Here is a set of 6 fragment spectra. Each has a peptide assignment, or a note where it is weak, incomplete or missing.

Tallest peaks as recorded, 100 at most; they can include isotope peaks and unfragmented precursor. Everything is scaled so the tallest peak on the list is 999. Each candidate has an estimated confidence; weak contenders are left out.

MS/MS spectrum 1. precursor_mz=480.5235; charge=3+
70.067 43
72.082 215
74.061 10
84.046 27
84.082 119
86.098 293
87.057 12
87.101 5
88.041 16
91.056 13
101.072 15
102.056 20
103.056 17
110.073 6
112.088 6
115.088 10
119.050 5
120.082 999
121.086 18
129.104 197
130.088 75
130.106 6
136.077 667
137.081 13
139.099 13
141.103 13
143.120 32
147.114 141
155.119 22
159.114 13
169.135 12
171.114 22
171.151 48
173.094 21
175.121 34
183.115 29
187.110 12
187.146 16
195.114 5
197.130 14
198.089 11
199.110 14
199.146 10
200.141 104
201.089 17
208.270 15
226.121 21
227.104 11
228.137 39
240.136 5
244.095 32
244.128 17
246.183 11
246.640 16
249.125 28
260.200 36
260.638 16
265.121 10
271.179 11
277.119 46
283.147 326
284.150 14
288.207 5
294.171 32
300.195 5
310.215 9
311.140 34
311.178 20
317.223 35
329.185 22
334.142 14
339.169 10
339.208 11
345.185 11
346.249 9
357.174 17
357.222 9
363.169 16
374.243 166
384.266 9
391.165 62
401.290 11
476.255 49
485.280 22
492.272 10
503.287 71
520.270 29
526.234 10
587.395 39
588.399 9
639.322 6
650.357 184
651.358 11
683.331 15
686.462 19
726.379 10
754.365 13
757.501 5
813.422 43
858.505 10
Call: unknown

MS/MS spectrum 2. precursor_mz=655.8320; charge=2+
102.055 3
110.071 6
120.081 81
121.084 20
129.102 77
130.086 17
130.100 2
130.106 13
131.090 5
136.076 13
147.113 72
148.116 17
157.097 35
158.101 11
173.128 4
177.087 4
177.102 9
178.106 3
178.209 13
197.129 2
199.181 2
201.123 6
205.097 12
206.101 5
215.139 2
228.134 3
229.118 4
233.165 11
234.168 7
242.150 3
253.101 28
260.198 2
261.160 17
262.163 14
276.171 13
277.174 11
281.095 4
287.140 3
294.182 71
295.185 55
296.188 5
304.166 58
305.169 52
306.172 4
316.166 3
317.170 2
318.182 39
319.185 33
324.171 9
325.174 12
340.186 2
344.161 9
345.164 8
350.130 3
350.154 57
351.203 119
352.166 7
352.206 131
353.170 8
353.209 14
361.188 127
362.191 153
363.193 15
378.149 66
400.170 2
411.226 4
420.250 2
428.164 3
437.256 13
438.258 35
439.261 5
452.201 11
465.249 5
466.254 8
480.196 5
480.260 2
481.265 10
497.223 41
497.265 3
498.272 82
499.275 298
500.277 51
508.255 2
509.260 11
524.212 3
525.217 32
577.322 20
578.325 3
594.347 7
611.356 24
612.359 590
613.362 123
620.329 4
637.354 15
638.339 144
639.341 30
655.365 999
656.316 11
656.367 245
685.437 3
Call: not identified

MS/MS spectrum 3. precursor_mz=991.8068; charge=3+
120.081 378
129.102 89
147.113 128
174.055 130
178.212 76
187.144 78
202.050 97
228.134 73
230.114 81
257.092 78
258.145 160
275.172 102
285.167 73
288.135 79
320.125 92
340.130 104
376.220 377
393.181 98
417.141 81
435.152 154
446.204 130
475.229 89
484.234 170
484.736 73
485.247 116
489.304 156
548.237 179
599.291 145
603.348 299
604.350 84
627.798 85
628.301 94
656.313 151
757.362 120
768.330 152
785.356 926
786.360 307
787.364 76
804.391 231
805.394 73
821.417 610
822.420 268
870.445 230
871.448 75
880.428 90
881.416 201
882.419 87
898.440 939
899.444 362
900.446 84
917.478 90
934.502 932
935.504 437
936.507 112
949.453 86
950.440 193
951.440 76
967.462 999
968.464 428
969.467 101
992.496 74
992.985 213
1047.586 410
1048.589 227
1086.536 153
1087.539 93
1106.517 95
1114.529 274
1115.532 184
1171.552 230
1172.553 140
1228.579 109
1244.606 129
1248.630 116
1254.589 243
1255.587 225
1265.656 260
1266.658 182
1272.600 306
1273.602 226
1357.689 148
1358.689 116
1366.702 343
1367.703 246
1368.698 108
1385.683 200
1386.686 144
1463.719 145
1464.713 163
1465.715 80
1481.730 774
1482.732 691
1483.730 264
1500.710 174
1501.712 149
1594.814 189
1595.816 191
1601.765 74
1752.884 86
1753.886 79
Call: unidentified

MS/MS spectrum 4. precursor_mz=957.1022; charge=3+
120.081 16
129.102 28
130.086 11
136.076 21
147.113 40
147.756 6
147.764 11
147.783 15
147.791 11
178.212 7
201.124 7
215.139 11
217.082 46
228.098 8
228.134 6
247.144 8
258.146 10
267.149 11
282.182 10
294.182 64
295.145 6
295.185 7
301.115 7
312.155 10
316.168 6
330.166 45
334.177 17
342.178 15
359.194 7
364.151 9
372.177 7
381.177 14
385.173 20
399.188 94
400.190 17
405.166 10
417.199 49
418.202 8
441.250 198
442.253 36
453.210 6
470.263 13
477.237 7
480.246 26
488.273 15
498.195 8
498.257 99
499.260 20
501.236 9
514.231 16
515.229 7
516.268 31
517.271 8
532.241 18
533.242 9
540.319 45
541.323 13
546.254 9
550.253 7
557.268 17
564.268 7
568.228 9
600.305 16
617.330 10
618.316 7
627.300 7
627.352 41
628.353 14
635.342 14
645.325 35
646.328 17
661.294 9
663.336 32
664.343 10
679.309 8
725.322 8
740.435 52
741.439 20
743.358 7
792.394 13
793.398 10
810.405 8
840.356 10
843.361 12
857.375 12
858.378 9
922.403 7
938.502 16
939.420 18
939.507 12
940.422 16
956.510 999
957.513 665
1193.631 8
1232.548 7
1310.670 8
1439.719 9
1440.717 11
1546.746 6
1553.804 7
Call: unassigned

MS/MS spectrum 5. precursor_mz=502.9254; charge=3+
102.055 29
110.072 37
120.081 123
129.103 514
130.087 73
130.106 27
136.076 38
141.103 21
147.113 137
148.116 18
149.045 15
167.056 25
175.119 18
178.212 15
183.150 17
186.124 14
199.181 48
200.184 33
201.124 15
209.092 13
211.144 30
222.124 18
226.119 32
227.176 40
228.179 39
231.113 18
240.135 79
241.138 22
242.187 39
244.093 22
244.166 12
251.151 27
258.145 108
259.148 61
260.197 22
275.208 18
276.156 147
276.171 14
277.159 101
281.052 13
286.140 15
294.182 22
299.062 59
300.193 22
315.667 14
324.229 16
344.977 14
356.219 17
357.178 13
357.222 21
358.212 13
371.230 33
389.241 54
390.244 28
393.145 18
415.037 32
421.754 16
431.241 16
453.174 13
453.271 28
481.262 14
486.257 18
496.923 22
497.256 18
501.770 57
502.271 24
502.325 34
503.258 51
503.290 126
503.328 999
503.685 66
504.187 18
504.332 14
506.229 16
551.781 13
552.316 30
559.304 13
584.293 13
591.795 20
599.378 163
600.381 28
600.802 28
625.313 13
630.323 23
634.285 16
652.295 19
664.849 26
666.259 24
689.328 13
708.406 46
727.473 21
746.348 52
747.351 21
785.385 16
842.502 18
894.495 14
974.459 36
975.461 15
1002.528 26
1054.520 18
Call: KELNYY[Phospho]DIIKK (prob. 90%); KELNY[Phospho]YDIIKK (prob. 10%)
Same sequence; the site is what is uncertain.
Labelled peaks under the best match: 102.055 -> immonium E | 129.103 -> y1-H2O | 130.087 -> y1-NH3 | 130.106 -> y1-H2O iso1 | 136.076 -> immonium Y | 147.113 -> y1 | 148.116 -> y1 iso1 | 240.135 -> b2-H2O | 241.138 -> b2-H2O iso1 | 258.145 -> b2 | 275.208 -> y2 | 300.193 -> y5-NH3 2+ | 315.667 -> b5-H2O 2+ | 357.178 -> internal ELN | 371.230 -> b3 | 496.923 -> precursor-H2O 3+ | 497.256 -> precursor-H2O 3+ iso1 | 599.378 -> y5-NH3 | 600.381 -> y5-NH3 iso1 | 625.313 -> y9 2+ | 630.323 -> b5-H2O

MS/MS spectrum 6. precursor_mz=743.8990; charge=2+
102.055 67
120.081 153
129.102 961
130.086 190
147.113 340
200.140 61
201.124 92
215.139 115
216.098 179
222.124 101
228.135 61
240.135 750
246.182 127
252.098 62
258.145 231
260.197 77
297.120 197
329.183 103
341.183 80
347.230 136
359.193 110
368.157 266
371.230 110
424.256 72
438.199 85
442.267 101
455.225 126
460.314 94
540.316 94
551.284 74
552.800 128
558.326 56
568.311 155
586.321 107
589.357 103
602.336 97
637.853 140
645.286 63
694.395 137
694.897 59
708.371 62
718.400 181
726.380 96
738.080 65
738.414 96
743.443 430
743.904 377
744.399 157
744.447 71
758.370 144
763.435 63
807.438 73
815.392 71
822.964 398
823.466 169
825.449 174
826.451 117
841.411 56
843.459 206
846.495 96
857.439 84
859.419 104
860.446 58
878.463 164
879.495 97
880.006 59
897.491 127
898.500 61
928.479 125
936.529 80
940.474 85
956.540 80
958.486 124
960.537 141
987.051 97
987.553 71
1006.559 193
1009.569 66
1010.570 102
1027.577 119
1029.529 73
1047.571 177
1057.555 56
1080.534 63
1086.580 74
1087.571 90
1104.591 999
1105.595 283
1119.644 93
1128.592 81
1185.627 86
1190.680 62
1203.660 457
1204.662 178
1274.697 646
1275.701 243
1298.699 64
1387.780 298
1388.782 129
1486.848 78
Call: not identified

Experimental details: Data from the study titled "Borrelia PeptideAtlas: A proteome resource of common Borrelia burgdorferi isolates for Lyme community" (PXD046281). The analysed material came from Borreliella burgdorferi. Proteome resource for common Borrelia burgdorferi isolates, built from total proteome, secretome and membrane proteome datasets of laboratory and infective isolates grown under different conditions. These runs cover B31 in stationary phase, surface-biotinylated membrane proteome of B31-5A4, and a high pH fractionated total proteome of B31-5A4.